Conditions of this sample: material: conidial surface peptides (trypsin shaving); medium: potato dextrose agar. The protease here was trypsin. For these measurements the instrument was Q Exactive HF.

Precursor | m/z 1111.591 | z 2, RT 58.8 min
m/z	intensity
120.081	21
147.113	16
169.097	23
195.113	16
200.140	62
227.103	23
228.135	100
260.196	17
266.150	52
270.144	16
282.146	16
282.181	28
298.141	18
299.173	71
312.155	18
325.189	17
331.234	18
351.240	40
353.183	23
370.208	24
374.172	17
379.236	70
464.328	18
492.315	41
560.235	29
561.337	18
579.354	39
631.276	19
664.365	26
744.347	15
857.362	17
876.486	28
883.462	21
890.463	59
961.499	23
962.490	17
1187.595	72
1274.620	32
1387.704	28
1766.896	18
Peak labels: 120.081 imm(F), 147.113 y1, 169.097 int. PA, 195.113 int. PP, 200.140 a2, 227.103 int. PE, 228.135 b2, 260.196 y2, 266.150 int. PPA, 282.146 b3-17, 282.181 int. PAI, 298.141 int. PEA, 299.173 b3, 331.234 y3, 353.183 b4-17, 370.208 b4, 374.172 int. PEF, 379.236 int. PPAI, 492.315 int. PPAIL, 560.235 int. PEFAD, 579.354 int. PPAILS, 631.276 int. PEFADA, 664.365 y6, 883.462 y17^2+, 890.463 y8, 961.499 y9, 1187.595 y11, 1274.620 y12, 1387.704 y13
Proposed sequence: NLAASPPAILSPEAPEFADALK
Assignment confidence: 99%
Mods: none
Monoisotopic mass: 2221.1630 Da
Share of listed intensity explained: 82%
Bonds covered: 13 of 21
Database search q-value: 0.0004
Measured neutral mass: 2221.167 Da